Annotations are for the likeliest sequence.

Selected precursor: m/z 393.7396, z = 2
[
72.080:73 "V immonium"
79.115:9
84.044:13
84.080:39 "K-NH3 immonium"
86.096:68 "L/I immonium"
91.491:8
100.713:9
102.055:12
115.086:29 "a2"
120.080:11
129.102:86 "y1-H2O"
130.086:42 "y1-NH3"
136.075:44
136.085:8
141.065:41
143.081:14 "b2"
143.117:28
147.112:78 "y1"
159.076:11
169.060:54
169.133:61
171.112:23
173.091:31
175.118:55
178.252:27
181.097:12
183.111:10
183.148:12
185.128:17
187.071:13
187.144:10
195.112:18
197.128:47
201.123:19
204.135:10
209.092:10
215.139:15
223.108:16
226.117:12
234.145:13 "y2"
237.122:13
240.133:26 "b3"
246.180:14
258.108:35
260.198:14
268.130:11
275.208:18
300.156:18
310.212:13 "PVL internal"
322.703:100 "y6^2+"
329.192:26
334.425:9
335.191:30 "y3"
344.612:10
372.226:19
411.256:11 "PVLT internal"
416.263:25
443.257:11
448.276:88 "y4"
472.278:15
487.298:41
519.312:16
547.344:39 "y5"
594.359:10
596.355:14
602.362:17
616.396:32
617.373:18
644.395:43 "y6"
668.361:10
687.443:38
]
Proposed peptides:
1) AAPVLTSK, probability 0.99
Formula: C35H63N9O11
Theoretical neutral mass: 785.4647 Da
Precursor mass error: -0.1 ppm
Share of listed intensity explained: 42%
Neutral mass: 785.465 Da

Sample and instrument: Sample conditions: organism: Saccharomyces cerevisiae. The proteins underwent trypsin digestion. The method of fragmentation was HCD.